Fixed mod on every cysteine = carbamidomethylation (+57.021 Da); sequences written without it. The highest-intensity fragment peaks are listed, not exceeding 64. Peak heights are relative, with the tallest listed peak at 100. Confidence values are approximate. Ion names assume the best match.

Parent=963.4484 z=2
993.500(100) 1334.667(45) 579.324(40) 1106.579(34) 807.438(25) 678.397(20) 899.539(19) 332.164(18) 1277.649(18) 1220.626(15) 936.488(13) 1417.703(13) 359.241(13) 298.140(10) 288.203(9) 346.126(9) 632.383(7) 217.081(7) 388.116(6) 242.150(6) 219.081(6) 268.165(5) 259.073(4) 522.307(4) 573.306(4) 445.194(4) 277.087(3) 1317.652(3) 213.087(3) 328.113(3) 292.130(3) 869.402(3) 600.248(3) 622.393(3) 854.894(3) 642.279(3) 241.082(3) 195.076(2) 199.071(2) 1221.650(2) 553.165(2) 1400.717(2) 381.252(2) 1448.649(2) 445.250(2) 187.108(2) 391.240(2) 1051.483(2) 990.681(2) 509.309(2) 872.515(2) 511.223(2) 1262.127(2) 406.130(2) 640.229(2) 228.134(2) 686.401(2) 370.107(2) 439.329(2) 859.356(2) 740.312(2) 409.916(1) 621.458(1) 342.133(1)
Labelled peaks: y2+ +IR 288.203 | y3+ +A 359.241 | y4+ +Y 522.307 | y5+ +G 579.324 | y6+ +V 678.397 | y7+ +E 807.438 | y8+ +E 936.488 | y9+ +G 993.500 | y10+ +L 1106.579 | y11+ +N 1220.626 | y12+ +G 1277.649 | y13+ +G 1334.667 | b2+ +VS 187.108 | b4+ +EE 445.194 | y13-NH3+ 1317.652 | y14-CH4SO+ 1417.703 | b3-H2O+ 298.140 | b7-CH4SO+ 642.279 | b9-CH4SO+ 869.402 | int. SE-H2O 199.071 | int. SE 217.081 | int. NL 228.134 | int. EM[+15.9949]-H2O 259.073 | int. EM[+15.9949] 277.087 | int. GYA 292.130 | int. SEE-H2O 328.113 | int. SEE 346.126 | int. EEM[+15.9949]-H2O 388.116 | int. EEM[+15.9949] 406.130
Best match: VSEEM[+15.9949]GGNLGEEVGYAIR - 99%
Molecular formula: C80H128N22O31S
Theoretical neutral mass: 1924.8837 Da
Share of listed intensity explained: 78%
Backbone bonds with an ion: 14 of 17
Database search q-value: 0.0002
Protein match: Pre-mRNA-splicing factor ATP-dependent RNA helicase PRP16 (DHX38, Q92620)
Species: Homo sapiens
Order not fixed by the main ion series: V1-S2, I17-R18

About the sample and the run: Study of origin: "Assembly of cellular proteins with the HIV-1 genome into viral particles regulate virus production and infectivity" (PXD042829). The specimen is from Homo sapiens. The sample: strain: SupT1; material: Flag immunoprecipitate from cell lysate. Cleaved with trypsin. The peptides were measured on Q Exactive. Peaks come from MaxQuant's processed lists, in which most multiply charged fragments are given as 1+.